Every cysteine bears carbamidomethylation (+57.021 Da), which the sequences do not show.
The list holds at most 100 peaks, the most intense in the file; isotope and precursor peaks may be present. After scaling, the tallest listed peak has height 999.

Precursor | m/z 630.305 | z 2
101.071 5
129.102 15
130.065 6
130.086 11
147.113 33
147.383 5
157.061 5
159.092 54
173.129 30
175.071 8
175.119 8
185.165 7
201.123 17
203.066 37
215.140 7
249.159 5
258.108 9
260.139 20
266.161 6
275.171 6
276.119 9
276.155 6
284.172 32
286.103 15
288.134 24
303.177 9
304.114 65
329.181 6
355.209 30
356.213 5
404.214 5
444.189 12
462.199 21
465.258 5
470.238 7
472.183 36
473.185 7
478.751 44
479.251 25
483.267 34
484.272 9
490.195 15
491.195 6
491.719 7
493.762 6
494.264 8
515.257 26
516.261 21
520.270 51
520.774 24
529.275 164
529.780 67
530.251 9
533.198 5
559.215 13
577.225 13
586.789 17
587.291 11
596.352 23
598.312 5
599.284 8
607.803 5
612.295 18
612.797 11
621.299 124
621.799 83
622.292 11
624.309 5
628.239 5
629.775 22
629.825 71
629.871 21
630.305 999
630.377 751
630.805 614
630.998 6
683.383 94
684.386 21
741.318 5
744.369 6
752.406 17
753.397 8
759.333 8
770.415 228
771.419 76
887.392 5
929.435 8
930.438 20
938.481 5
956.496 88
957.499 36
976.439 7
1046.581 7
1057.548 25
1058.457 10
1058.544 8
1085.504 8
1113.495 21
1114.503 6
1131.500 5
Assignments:
101.071  Q immonium
129.102  y1-H2O
130.086  y1-NH3
147.113  y1
159.092  W immonium
173.129  internal-SI-CO
175.071  a2
201.123  internal-SI
203.066  b2
260.139  internal-TW-CO
266.161  y2-H2O
276.119  a3
284.172  y2
286.103  b3-H2O
288.134  internal-TW
304.114  b3
329.181  internal-SIQ
355.209  y3
356.213  y3 13C
462.199  a4
465.258  y4-H2O
470.238  y8-NH3 2+
472.183  b4-H2O
473.185  b4-H2O 13C
478.751  y8 2+
479.251  y8 2+ 13C
483.267  y4
484.272  y4 13C
490.195  b4
491.195  b4 13C
520.270  y9-H2O 2+
520.774  y9-H2O 2+ 13C
529.275  y9 2+
529.780  y9 2+ 13C
559.215  b5-H2O
577.225  b5
586.789  y10 2+
587.291  y10 2+ 13C
596.352  y5
621.299  prec-H2O 2+
621.799  prec-H2O 2+ 13C
630.305  prec 2+
630.805  prec 2+ 13C
683.383  y6
684.386  y6 13C
752.406  y7-H2O
753.397  y7-NH3
759.333  b7-H2O
770.415  y7
771.419  y7 13C
887.392  b8-H2O
938.481  y8-H2O
956.496  y8
957.499  y8 13C
976.439  b9
1057.548  y9
1058.544  y9 13C
1085.504  a10
1113.495  b10
1114.503  b10 13C
Hits:
  SDTWSSIQAHK 99%
Monoisotopic mass: 1258.5942 Da; Intensity explained: 75%; Backbone bonds with an ion: 10 of 10; Residues the ladder does not order: none

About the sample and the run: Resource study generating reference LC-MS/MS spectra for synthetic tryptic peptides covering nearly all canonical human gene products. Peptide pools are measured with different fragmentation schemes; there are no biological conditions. The sample: run type: standard. Which fragmentation method? HCD. Material: synthetic peptides.